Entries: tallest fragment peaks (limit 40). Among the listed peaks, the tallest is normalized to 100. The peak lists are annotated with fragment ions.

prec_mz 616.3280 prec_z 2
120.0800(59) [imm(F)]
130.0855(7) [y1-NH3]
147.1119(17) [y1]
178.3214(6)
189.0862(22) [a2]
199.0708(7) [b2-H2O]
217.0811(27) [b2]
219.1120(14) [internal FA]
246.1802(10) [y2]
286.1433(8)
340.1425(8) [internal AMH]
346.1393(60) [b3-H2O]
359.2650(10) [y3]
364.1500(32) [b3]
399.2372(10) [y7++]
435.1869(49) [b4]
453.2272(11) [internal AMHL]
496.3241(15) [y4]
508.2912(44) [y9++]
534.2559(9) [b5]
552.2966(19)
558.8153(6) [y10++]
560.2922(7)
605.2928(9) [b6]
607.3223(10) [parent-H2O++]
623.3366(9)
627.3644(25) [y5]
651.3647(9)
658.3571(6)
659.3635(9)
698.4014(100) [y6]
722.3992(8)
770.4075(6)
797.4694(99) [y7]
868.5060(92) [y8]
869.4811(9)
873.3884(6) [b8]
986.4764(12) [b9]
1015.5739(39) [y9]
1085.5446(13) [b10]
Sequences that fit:
  DTFAVAMHLVK: 0.99
Modified residues: none | Theoretical neutral mass: 1230.6431 Da | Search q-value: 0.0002 | Neutral mass: 1230.641 Da

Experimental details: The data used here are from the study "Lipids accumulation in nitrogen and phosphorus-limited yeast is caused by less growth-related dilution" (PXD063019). Species listed for the study: Yarrowia lipolytica and Rhodotorula toruloides. Recorded for this sample: strain: IFO0880; material: cells; method: label-free data-dependent acquisition, Orbitrap Fusion Lumos. Enzyme: trypsin. Precursors were fragmented using HCD.